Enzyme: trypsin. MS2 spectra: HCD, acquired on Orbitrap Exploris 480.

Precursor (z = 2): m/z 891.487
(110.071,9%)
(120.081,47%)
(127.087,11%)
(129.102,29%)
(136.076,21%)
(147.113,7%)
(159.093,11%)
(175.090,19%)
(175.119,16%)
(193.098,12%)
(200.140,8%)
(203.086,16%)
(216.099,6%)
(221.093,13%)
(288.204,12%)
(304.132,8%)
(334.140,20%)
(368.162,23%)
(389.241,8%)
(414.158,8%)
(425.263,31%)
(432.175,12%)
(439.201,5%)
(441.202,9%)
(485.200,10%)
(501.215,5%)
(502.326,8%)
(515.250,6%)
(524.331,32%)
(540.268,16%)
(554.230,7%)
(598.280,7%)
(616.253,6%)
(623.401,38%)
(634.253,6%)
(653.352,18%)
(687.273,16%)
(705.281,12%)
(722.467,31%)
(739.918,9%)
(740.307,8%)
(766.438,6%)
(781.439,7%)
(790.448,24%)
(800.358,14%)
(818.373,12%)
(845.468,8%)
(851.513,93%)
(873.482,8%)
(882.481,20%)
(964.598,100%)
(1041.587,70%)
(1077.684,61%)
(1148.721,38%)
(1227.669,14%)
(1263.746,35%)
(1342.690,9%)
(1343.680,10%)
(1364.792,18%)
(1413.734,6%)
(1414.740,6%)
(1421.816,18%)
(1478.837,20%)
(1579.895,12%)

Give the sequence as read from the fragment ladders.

Precursor m/z = 891.487, charge = 2+, neutral mass = 1780.959 Da.

y ions read from the C-terminal end; the starting point is water plus a proton (19.018):
y1 175.119: +156.101 = R
y2 288.204: +113.085 = L/I
y3 425.263: +137.059 = H
y4 524.331: +99.068 = V
y5 623.401: +99.070 = V
y6 722.467: +99.066 = V
y7 851.513: +129.046 = E
y8 964.598: +113.085 = L/I
y9 1077.684: +113.086 = L/I
y10 1148.721: +71.037 = A
y11 1263.746: +115.025 = D
y12 1364.792: +101.046 = T
y13 1421.816: +57.024 = G
y14 1478.837: +57.021 = G
y15 1579.895: +101.058 = T
Difference between MH+ and the last y ion: 202.07 = a gap (could be A + M, or C + V, or D + S, in either order)

b series, read from the N-terminus, starting from a proton (1.007):
b2 203.086: +202.079 = a gap (could be A + M, or C + V, or D + S, or T + T, in either order)
b3 304.132: +101.046 = T
b ion 634.253: +330.121 = a gap, left open
b ion 818.373: +184.120 = a gap (could be A + L/I, in either order)

Partial sequence: [202.079 Da]TGGTDALLEVVVHLR. Mass does not tell L from I, so L stands for either.

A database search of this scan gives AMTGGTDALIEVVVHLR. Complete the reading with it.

The gap of 202.079 is AM, calculated 202.078.
Peptide mass: 1780.951 Da (calculated).

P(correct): 0.99
Ions assigned:
| m/z | ion |
|---|---|
| 175.119 | y1 |
| 288.204 | y2 |
| 425.263 | y3 |
| 524.331 | y4 |
| 623.401 | y5 |
| 722.467 | y6 |
| 851.513 | y7 |
| 964.598 | y8 |
| 1077.684 | y9 |
| 1148.721 | y10 |
| 1263.746 | y11 |
| 1364.792 | y12 |
| 1421.816 | y13 |
| 1478.837 | y14 |
| 739.918 | y14^2 |
| 1579.895 | y15 |
| 790.448 | y15^2 |
| 203.086 | b2 |
| 304.132 | b3 |
| 634.253 | b7 |
| 818.373 | b9 |
| 781.439 | y15-H2O^2 |
| 501.215 | b6-H2O |
| 687.273 | b8-H2O |
| 800.358 | b9-H2O |
| 175.090 | a2 |
| 882.481 | p-H2O^2 |
| 216.099 | internal TGG |
| 110.071 | immonium H |
Likely interfering peptide: GYFADWPVEDVIIEK, charge 2, m/z 890.94; its peaks: y1 147.113, b2 221.093, b3 368.162, y3 389.241, b4 439.201, y4 502.326, b5 554.230, b6 740.307, y7 845.468, y9 1041.587, y10 1227.669, y11 1342.690, y12 1413.734